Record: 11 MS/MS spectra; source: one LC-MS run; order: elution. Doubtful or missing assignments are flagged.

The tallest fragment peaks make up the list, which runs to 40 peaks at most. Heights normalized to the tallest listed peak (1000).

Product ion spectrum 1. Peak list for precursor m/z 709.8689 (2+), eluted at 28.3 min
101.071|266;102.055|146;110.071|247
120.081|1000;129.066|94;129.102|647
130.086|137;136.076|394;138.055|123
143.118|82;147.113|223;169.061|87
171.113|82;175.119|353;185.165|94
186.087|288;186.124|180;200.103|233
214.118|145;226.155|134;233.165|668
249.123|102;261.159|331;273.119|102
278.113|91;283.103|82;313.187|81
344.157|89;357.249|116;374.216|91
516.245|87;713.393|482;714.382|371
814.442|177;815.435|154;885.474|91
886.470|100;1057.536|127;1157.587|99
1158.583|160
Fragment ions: y_1 175.12 | y_3 374.22 | y_6 713.39 | y_7 814.44 | y_8 885.47 | y_10 1057.54 | y_11 1158.58 | b_2 261.16 | b_5-H2O 516.25 | a_2 233.17 | internal AQ 200.10 | internal FT 249.12 | internal LAQ 313.19 | Q immonium 101.07 | E immonium 102.06 | F immonium 120.08 | y_8 13C 886.47
Possible peptides:
1. LFTGN(deam)ATPELAQR (0.95)
Modified residues: deamidation on N5; Molecular formula: C62H99N17O21; Organism: Aliivibrio salmonicida; Precursor neutral mass: 1417.723 Da

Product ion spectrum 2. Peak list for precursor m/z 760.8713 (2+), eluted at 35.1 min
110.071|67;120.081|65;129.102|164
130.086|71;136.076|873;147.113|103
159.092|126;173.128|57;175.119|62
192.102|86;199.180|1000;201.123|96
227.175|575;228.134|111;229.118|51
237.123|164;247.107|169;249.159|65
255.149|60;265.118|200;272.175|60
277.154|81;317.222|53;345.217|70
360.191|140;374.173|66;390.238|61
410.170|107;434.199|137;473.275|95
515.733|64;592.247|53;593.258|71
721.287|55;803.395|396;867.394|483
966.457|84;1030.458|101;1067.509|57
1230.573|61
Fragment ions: y_1 147.11 | y_7 867.39 | y_7(2+) 434.20 | y_8 1030.46 | y_8(2+) 515.73 | b_2 227.18 | b_3 390.24 | y_1-H2O 129.10 | y_1-NH3 130.09 | y_5-CH4SO 593.26 | y_7-CH4SO 803.40 | y_8-CH4SO 966.46 | y_9-CH4SO 1067.51 | y_10-CH4SO 1230.57 | b_4-H2O 473.28 | a_2 199.18 | internal YT-CO 237.12 | internal YT-H2O 247.11 | internal IY-CO 249.16 | internal YT 265.12 | internal IY 277.15 | internal PLM(diox) 374.17 | internal PLM(diox)M(ox)A 592.25 | internal PLM(diox)M(ox)AE 721.29 | Y immonium 136.08
Possible peptides:
1. LIYTYPLM(diox)M(ox)AEK (0.40)
2. something unlisted (0.60)
Precursor neutral mass: 1519.728 Da

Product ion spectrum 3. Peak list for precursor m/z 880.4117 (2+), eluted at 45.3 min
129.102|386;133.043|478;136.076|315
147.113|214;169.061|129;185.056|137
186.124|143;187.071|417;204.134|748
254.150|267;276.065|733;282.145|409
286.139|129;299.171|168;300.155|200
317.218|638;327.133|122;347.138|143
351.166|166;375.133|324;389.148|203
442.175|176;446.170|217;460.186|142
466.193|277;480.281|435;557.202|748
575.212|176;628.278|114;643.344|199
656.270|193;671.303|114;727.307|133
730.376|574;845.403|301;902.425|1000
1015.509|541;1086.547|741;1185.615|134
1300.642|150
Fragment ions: y_1 147.11 | y_2 204.13 | y_3 317.22 | y_4 480.28 | y_5 643.34 | y_6 730.38 | y_7 845.40 | y_8 902.43 | y_9 1015.51 | y_10 1086.55 | y_11 1185.62 | y_12 1300.64 | b_2 187.07 | b_3 300.16 | b_4 460.19 | b_5 575.21 | y_1-H2O 129.10 | y_2-H2O 186.12 | b_2-H2O 169.06 | b_3-H2O 282.15 | b_4-H2O 442.18 | b_5-H2O 557.20 | b_6-H2O 656.27 | b_7-H2O 727.31 | internal C(cam)D 276.07 | internal DVA 286.14 | internal YY 327.13 | internal C(cam)DV 375.13 | internal LC(cam)D 389.15 | internal GLC(cam)D 446.17 | C(cam) immonium 133.04 | Y immonium 136.08
Possible peptides:
1. EGLC(cam)DVALGN(deam)SYYLGK (0.99)
Modified residues: carbamidomethylation on C4 and deamidation on N10; Molecular formula: C77H118N18O27S; Organism: Aliivibrio salmonicida; Precursor neutral mass: 1758.809 Da

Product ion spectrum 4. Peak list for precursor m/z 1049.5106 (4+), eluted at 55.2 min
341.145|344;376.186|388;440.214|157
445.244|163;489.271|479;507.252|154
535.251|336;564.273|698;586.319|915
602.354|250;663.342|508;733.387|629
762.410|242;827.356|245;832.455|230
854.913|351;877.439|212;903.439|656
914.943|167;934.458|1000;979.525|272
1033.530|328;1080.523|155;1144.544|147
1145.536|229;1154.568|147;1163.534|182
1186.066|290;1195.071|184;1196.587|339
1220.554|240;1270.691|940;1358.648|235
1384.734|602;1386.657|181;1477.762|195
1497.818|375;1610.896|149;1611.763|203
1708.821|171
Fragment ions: y_4 489.27 | y_5 586.32 | y_6 733.39 | y_7 832.46 | y_8 979.53 | y_11 1386.66 | y_14 1611.76 | y_15 1708.82 | y_15(2+) 854.91 | y_16(2+) 903.44 | b_19(2+) 1080.52 | b_20(2+) 1144.54 | b_21(2+) 1195.07 | b_21-H2O(2+) 1186.07 | internal PEN 341.15 | internal EFV 376.19 | internal PENV 440.21 | internal PPPAGD 535.25
Possible peptides:
1. NTKGELIDQITSDFHLM(ox)EAQTPPPAGDYEFVFPENVK at M+1 (0.90)
Modified residues: oxidation on M17; Molecular formula: C188H281N45O62S; Organism: Aliivibrio salmonicida; Precursor neutral mass: 4194.013 Da (M+1 peak)

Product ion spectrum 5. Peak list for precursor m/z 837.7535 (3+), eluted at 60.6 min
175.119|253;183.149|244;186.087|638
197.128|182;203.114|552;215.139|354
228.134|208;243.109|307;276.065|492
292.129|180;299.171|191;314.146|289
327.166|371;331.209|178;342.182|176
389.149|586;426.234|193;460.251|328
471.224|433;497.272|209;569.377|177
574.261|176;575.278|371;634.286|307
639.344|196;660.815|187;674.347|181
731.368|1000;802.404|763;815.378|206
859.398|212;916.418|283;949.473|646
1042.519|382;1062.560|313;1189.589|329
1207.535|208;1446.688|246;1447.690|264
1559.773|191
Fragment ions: y_1 175.12 | y_3 331.21 | y_4 460.25 | y_5 575.28 | y_6 674.35 | y_7 731.37 | y_8 802.40 | y_9 949.47 | y_10 1062.56 | a_2 215.14 | internal AGV 228.13 | internal PPF 342.18 | internal PPFE 471.22 | internal PQGYQ 574.26 | internal PPFEY 634.29
Possible peptides:
1. ELPPFEYPQGYQLFAGVDEVGR (0.90)
Modified residues: none; Molecular formula: C117H167N27O35; Organism: Aliivibrio salmonicida; Precursor neutral mass: 2510.239 Da

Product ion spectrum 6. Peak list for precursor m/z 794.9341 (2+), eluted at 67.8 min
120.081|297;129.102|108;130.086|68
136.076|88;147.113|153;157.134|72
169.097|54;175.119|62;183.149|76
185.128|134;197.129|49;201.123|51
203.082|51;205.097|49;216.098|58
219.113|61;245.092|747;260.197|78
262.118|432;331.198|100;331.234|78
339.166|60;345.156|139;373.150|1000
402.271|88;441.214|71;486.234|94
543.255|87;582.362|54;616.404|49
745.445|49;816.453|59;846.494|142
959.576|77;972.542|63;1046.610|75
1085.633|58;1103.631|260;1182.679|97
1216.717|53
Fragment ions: y_1 147.11 | y_2 260.20 | y_3 331.23 | y_4 402.27 | y_6 616.40 | y_7 745.45 | y_8 846.49 | y_9 959.58 | y_10 1046.61 | y_11 1103.63 | y_12 1216.72 | b_2 245.09 | b_3 373.15 | b_4 486.23 | b_5 543.26 | y_1-H2O 129.10 | y_1-NH3 130.09 | a_3 345.16 | internal LA-CO 157.13 | internal LA 185.13 | internal SL 201.12 | internal N(-nh3)QI 339.17 | F immonium 120.08
Possible peptides:
1. FN(-nh3)QIGSLTETLAAIK (0.45)
2. FNQ(-nh3)IGSLTETLAAIK (0.25)
3. something unlisted (0.30)
Precursor neutral mass: 1587.854 Da

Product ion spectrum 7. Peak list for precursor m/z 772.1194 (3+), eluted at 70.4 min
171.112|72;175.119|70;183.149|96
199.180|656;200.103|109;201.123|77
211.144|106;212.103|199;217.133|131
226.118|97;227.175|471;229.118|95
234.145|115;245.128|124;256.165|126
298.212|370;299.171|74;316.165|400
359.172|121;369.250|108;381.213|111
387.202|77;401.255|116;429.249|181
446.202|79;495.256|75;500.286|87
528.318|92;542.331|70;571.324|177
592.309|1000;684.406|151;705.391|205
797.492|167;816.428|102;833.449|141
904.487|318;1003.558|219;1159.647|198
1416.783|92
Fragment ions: y_2 234.15 | y_3 381.21 | y_4 495.26 | y_5 592.31 | y_6 705.39 | y_7 833.45 | y_8 904.49 | y_9 1003.56 | y_11 1159.65 | y_14 1416.78 | b_2 227.18 | b_3 298.21 | b_4 369.25 | b_7 684.41 | b_8 797.49 | y_7-NH3 816.43 | y_11-H2O(2+) 571.32 | a_2 199.18 | internal IG 171.11 | internal LP-CO 183.15 | internal AQ 200.10 | internal SI 201.12 | internal LP 211.14 | internal PN 212.10 | internal PF-CO 217.13 | internal PF 245.13 | internal IAA 256.17 | internal VAQ 299.17 | internal APF 316.17 | internal PNF 359.17 | internal AAPF 387.20 | internal PFAI 429.25 | internal PNFS 446.20 | internal PFAIV 528.32
Possible peptides:
1. IIAAPFAIVGSIGVVAQLPNFSK at M+2 (0.99)
Modified residues: none; Molecular formula: C110H178N26O28; Organism: Aliivibrio salmonicida; Precursor neutral mass: 2313.336 Da (M+2 peak)

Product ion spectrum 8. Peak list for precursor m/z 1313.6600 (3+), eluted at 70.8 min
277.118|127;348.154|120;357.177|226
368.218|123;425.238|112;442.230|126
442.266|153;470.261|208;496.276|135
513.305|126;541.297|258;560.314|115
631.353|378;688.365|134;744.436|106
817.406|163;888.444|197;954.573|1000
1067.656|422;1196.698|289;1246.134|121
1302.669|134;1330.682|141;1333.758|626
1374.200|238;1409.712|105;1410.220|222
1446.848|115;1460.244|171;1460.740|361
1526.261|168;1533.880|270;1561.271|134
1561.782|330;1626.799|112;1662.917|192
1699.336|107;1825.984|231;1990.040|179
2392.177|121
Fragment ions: y_5 560.31 | y_6 631.35 | y_7 744.44 | y_9 954.57 | y_10 1067.66 | y_11 1196.70 | y_12 1333.76 | y_13 1446.85 | y_14 1533.88 | y_15 1662.92 | y_16 1825.98 | y_24(2+) 1330.68 | y_25(2+) 1374.20 | y_26(2+) 1409.71 | y_27(2+) 1460.24 | y_29(2+) 1561.27 | y_31(2+) 1699.34 | b_4 357.18 | b_5 470.26 | b_6 541.30 | b_7 688.37 | b_8 817.41 | b_9 888.44 | a_5 442.27 | a_6 513.31 | internal FE 277.12 | internal AFE 348.15 | y_26(2+) 13C 1410.22 | y_27(2+) 13C 1460.74 | y_29(2+) 13C 1561.78
Possible peptides:
1. AGVELAFEAMTASGIVDESAYYESLHELPLIANTVAR at M+1 (0.99)
Modified residues: none; Molecular formula: C175H273N43O58S; Organism: Aliivibrio salmonicida; Precursor neutral mass: 3937.958 Da (M+1 peak)

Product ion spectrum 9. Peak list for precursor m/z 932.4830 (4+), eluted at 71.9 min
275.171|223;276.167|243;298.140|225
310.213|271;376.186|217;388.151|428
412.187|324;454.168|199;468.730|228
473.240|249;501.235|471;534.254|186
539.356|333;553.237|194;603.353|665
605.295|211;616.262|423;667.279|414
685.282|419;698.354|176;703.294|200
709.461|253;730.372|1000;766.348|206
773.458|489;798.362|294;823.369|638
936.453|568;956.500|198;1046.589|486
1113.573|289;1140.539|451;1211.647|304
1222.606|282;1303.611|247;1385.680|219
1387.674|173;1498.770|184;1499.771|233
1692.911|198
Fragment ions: y_2 275.17 | y_5 534.25 | y_7 730.37 | y_12 1222.61 | y_13 1385.68 | y_14 1498.77 | y_21(2+) 1113.57 | y_23(2+) 1211.65 | b_4 454.17 | b_5 553.24 | b_6 667.28 | b_7 766.35 | b_8 823.37 | b_8(2+) 412.19 | b_9 936.45 | b_9(2+) 468.73 | b_11 1140.54 | b_12 1303.61 | internal PVL 310.21 | y_14 13C 1499.77
Possible peptides:
1. HSNDVNVGLFGYPVLMAADILLYGAHQVPVGSDQK at M+2 (0.90)
Modified residues: none; Molecular formula: C168H258N44O50S; Organism: Aliivibrio salmonicida; Precursor neutral mass: 3725.903 Da (M+2 peak)

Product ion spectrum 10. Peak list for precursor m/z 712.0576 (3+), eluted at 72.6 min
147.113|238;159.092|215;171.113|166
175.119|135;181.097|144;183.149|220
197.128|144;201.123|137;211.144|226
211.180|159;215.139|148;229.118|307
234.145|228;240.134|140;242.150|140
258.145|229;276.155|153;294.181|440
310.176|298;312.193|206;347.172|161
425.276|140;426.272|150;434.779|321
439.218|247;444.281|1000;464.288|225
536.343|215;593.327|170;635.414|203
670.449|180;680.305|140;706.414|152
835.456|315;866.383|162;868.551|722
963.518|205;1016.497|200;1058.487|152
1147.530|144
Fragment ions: y_1 147.11 | y_2 234.15 | y_4 444.28 | y_6 670.45 | y_8 868.55 | y_8(2+) 434.78 | b_3 347.17 | b_6 680.31 | b_7 866.38 | y_4-H2O 426.27 | internal PTL-H2O 294.18 | internal PTL 312.19 | internal PTLL 425.28 | internal PTLLPL 635.41 | W immonium 159.09
Possible peptides:
1. FAQAFDWSTIVPTLLPLSK (0.90)
Modified residues: none; Molecular formula: C103H156N22O27; Organism: Aliivibrio salmonicida; Precursor neutral mass: 2133.151 Da

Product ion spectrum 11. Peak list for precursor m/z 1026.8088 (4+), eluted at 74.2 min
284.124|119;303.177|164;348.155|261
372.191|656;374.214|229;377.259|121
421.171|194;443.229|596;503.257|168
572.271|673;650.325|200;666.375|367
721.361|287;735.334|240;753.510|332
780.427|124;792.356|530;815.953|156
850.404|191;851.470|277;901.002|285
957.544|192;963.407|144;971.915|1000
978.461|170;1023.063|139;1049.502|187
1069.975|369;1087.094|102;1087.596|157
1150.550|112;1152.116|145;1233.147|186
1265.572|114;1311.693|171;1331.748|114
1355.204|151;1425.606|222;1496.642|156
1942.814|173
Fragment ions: y_6 753.51 | y_6(2+) 377.26 | y_12 1331.75 | y_12(2+) 666.38 | y_14(2+) 780.43 | y_15(2+) 815.95 | y_16(2+) 851.47 | y_18(2+) 957.54 | y_19(2+) 1023.06 | y_20(2+) 1087.09 | y_22(2+) 1233.15 | internal YEQ 421.17 | y_20(2+) 13C 1087.60
Possible peptides:
1. AKEPLIQEVSVSISGVYEQMLVAALDGTYAADIRPLVR at M+2 (0.85)
2. something unlisted (0.15)
Modified residues: none; Molecular formula: C183H301N47O57S; Organism: Aliivibrio salmonicida; Precursor neutral mass: 4103.206 Da (M+2 peak)

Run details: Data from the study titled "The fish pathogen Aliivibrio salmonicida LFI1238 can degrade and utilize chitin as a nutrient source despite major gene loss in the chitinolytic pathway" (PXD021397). Organism(s): Aliivibrio salmonicida LFI1238. Sample details: strain: LFI1238; medium: minimal medium with 1% beta-chitin as sole carbon source; time: mid-exponential phase. Protease: trypsin. Fragmentation was carried out by HCD, with Q Exactive as the instrument.